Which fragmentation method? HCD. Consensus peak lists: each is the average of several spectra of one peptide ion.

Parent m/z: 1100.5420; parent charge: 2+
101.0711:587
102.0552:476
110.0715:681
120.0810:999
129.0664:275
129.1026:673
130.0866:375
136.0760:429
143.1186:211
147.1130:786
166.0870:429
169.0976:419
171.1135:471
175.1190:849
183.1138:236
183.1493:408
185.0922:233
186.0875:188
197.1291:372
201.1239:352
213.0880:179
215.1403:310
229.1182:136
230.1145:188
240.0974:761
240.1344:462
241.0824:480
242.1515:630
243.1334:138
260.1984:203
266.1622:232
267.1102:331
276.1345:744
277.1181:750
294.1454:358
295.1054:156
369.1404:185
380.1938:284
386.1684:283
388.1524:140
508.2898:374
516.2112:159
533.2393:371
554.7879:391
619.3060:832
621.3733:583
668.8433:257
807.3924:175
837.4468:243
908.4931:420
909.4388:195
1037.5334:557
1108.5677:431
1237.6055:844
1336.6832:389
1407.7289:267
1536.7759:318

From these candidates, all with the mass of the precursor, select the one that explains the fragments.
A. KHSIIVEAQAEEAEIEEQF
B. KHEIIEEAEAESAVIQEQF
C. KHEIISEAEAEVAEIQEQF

(C)
Count of matched b and y ions: 3 for A, 6 for B and 16 for C.

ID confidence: very high, 99%
Interpreted peaks:
  101.0711 immonium Q
  102.0552 immonium E
  110.0715 immonium H
  120.0810 immonium F
  143.1186 int VA-CO
  166.0870 y1
  171.1135 int VA
  183.1138 int IS-H2O
  201.1239 int IS
  215.1403 int EI-CO
  229.1182 int EV
  242.1515 int IQ
  243.1334 int EI
  266.1622 b2
  267.1102 int HE
  276.1345 y2-H2O
  277.1181 y2-NH3
  294.1454 y2
  380.1938 int HEI
  386.1684 int QEQ
  508.2898 b4
  533.2393 y4-H2O
  554.7879 b10 2+
  619.3060 b11 2+
  621.3733 b5
  668.8433 b12 2+
  837.4468 b7
  908.4931 b8
  1037.5334 b9
  1108.5677 b10
  1237.6055 b11
  1336.6832 b12
  1407.7289 b13
  1536.7759 b14